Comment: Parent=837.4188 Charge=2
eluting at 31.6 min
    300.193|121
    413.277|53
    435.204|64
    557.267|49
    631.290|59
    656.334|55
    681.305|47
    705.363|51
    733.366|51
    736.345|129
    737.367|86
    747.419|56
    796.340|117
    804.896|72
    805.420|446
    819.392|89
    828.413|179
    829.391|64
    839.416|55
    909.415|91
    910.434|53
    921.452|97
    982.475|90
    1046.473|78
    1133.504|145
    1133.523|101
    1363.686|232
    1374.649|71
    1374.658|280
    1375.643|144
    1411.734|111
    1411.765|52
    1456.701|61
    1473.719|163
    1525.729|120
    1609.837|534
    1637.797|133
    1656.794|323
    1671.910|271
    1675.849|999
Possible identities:
- SIVLQSHLDM[+15.9949]VC[+57.0215]QK: very strong, 99%
Modifications: oxidation on M10 and carbamidomethylation on C12; Formula: C70H120N20O23S2; Calculated monoisotopic mass: 1672.8277 Da; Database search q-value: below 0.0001
Ions assigned:
300.193: b3+
413.277: b4+
435.204: y3+
631.290: y10++
681.305: y5+
705.363: y12-CH4SO++
737.367: y12++
747.419: b7-H2O+
796.340: y6+
805.420: prec-CH4SO++
828.413: prec-H2O++
909.415: y7+
982.475: y8-CH4SO+
1046.473: y8+
1133.504: y9+
1374.649: y11+
1456.701: y12-NH3+
1473.719: y12+

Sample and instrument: The sample originates from Chryseobacterium nematophagum. Sample conditions: material: culture supernatant (secreted proteins); genotype: wild type; time: overnight culture; extract: TCA precipitation. Peptides were generated by digestion with trypsin. Run on timsTOF HT.